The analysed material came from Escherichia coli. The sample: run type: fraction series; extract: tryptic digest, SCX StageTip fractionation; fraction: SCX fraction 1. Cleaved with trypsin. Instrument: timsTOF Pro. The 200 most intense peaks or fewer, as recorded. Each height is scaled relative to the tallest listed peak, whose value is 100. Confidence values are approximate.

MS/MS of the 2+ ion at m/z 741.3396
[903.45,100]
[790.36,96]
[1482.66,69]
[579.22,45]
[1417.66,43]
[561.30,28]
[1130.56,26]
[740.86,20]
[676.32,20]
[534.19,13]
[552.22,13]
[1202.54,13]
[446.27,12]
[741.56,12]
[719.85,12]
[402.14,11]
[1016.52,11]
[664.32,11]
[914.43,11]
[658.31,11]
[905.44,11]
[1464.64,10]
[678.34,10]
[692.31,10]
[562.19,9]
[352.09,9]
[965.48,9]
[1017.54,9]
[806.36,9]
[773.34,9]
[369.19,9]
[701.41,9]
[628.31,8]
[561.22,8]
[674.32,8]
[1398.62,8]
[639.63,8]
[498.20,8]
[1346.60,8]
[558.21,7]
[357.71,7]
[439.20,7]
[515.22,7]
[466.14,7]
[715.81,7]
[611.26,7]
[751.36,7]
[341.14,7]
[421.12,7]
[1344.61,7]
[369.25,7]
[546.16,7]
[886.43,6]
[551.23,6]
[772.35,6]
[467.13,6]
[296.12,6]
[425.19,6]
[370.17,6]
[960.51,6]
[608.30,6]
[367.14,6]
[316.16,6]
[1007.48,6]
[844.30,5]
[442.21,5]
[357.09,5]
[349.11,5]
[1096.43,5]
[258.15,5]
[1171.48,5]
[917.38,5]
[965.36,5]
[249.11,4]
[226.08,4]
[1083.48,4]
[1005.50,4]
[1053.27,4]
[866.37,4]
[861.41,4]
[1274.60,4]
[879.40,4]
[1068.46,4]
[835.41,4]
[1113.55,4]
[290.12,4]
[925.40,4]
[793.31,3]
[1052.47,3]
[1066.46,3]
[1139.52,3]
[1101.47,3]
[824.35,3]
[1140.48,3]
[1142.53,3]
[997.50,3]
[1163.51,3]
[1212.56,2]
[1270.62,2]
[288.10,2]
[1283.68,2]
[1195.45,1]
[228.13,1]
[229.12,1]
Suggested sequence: M[Oxidation]GM[Oxidation]NIINDDITGR
Conf.: confident
Modified residues: oxidation on M1 and oxidation on M3
Formula: C58H100N18O23S2
Calculated mass: 1480.6650 Da
Error: -0.2 ppm
Bonds covered: 6 of 12
From protein: Protein/nucleic acid deglycase HchA (hchA, Q8XB78)
Observed mass: 1480.665 Da
Fragment assignments: 446.27 = y4, 561.30 = y5, 676.32 = y6, 790.36 = y7, 903.45 = y8, 1130.56 = y10, 352.09 = b3, 579.22 = b5, 692.31 = b6, 316.16 = y3-NH3, 658.31 = y6-H2O, 772.35 = y7-H2O, 773.34 = y7-NH3, 886.43 = y8-NH3, 1113.55 = y10-NH3, 288.10 = b3-CH4SO, 402.14 = b4-CH4SO, 515.22 = b5-CH4SO, 561.22 = b5-H2O, 562.19 = b5-NH3, 628.31 = b6-CH4SO, 228.13 = int NI, 229.12 = int DI